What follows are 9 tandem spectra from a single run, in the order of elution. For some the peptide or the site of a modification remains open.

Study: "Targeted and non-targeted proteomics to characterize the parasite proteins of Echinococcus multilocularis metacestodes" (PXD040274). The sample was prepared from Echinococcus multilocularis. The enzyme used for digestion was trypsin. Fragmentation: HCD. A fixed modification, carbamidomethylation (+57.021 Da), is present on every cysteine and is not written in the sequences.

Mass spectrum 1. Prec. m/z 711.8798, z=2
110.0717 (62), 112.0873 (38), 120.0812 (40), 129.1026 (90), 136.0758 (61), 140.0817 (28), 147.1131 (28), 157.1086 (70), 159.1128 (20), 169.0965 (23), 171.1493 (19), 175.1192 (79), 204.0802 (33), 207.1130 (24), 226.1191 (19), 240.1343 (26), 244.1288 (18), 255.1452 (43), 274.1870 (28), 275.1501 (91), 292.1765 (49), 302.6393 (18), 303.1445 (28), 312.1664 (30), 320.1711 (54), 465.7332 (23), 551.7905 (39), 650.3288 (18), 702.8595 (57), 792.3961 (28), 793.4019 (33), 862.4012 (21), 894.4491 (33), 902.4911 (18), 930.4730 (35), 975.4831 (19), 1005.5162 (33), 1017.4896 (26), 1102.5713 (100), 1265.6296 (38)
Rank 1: SVDKVMLGSYAPR (low); else RYPPMATIYGPR via the M+1 peak (very low)
Fragment matches, assuming the first: 175.1192 [y1], 157.1086 [y1-H2O], 136.0758 [immonium Y], 702.8595 [prec-H2O^2], 255.1452 [y2-NH3], 112.0873 [immonium R-NH3], 894.4491 [y8], 169.0965 [b2-H2O], 159.1128 [a2], 650.3288 [y6]

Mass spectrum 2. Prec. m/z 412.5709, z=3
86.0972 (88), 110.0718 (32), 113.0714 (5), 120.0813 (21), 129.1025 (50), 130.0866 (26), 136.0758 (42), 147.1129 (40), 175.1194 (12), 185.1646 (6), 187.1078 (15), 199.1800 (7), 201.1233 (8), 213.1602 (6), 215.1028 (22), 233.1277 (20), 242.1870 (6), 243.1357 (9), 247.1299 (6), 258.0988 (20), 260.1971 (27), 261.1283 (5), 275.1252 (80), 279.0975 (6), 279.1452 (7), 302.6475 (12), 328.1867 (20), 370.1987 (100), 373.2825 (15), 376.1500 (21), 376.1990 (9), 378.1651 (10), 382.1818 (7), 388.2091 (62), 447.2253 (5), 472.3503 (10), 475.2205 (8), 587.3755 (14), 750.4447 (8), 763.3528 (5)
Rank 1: none found

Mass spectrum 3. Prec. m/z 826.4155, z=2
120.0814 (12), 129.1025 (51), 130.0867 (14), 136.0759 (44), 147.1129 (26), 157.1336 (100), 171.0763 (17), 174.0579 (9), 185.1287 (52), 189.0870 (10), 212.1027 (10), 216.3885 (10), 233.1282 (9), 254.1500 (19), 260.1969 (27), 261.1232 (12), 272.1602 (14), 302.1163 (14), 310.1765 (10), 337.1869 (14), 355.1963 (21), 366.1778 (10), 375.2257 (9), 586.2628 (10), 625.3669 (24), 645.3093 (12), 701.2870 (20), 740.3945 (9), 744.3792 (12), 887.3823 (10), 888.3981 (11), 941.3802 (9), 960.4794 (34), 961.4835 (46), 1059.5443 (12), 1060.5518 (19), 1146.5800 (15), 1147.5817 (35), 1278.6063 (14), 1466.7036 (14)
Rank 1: unassigned
Several fragments fit a peptide of similar m/z: AISTMSVGYDHLDLK [z=2] - 147.1129 [y1], 185.1287 [b2], 260.1969 [y2], 272.1602 [b3], 375.2257 [y3], 625.3669 [y5], 740.3945 [y6], 960.4794 [y8], 1059.5443 [y9], 1146.5800 [y10]

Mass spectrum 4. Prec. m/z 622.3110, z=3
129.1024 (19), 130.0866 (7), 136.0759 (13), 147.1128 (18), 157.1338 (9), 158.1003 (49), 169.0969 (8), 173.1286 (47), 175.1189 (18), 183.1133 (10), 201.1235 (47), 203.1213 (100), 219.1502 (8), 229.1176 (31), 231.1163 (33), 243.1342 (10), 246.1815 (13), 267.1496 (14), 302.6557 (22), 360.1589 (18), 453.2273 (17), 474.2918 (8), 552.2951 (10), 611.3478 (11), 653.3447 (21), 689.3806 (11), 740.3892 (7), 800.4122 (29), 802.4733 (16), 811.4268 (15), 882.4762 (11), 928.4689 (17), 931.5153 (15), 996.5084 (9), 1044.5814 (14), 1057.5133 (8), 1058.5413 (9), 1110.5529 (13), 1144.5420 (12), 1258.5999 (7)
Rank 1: none found

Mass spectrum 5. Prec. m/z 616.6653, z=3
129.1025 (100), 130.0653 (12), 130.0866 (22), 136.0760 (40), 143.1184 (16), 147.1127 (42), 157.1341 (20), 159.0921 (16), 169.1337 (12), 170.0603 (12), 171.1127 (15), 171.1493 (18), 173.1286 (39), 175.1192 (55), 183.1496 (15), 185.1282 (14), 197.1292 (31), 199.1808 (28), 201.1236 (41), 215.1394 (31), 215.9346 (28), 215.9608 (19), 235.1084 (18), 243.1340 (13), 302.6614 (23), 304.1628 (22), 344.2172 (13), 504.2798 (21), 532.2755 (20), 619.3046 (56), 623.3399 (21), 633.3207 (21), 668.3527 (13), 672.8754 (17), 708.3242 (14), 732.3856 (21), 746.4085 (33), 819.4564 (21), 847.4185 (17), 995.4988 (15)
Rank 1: QFDIVICGLDSVVARR (medium)
Fragment matches: 175.1192 [y1], 623.3399 [y11^2], 672.8754 [y12^2], 344.2172 [y6^2]
Another precursor seems to contribute: AMKDVLESGADLSVEER [z=3] - 304.1628 [y2], 532.2755 [y4], 619.3046 [y5], 732.3856 [y6], 847.4185 [y7]

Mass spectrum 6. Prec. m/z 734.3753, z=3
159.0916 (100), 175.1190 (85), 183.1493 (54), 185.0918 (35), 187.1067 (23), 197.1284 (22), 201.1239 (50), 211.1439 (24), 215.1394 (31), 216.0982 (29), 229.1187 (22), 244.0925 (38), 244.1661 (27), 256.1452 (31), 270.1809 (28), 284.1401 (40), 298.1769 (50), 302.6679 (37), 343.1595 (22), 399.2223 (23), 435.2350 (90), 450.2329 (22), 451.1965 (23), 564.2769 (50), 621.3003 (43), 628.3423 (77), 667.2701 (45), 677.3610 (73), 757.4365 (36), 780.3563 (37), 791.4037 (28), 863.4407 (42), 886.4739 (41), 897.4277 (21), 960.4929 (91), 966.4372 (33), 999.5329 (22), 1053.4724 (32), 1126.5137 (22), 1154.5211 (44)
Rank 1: unassigned

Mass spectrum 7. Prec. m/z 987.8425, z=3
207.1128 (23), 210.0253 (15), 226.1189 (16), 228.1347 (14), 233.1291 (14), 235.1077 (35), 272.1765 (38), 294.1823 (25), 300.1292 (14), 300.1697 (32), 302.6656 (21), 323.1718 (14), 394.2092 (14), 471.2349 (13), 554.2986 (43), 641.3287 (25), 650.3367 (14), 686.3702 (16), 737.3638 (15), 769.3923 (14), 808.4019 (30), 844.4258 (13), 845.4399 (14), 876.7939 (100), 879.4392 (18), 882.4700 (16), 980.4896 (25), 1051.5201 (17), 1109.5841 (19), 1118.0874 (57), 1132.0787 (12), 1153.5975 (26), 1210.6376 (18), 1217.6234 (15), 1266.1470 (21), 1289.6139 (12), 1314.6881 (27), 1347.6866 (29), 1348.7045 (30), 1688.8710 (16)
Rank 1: SFVPPQAPTTFFATEGTVASPWLRPTR (low)
Fragment matches: 876.7939 [y24^3], 1118.0874 [y20^2], 235.1077 [b2], 1314.6881 [y24^2], 1153.5975 [y21^2], 294.1823 [int VPP], 207.1128 [a2], 1266.1470 [y23^2], 1109.5841 [y20-NH3^2], 1217.6234 [y22^2], 323.1718 [int PPQ], 394.2092 [int PPQA]

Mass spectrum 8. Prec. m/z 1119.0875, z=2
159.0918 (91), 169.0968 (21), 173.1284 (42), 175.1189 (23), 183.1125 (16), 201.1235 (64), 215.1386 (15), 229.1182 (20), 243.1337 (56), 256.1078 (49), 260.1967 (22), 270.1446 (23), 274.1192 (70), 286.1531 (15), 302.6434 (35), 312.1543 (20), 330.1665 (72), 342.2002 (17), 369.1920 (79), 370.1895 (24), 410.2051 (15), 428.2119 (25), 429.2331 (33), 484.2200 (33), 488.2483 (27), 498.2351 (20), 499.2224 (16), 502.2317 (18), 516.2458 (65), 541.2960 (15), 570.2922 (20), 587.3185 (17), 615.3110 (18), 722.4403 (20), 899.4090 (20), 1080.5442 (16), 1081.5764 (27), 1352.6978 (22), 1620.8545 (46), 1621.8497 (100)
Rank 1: unidentified

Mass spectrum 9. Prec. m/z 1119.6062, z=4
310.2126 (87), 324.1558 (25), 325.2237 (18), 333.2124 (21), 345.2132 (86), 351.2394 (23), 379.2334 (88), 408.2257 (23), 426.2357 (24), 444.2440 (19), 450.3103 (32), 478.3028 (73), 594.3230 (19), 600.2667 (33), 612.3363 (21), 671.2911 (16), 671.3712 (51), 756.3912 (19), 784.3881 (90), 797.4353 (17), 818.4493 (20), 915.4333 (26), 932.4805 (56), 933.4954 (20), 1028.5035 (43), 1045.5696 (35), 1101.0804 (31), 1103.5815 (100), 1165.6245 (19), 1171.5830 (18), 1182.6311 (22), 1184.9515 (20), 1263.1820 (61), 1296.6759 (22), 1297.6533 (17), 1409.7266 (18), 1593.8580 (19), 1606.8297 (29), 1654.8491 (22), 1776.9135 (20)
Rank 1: no peptide assigned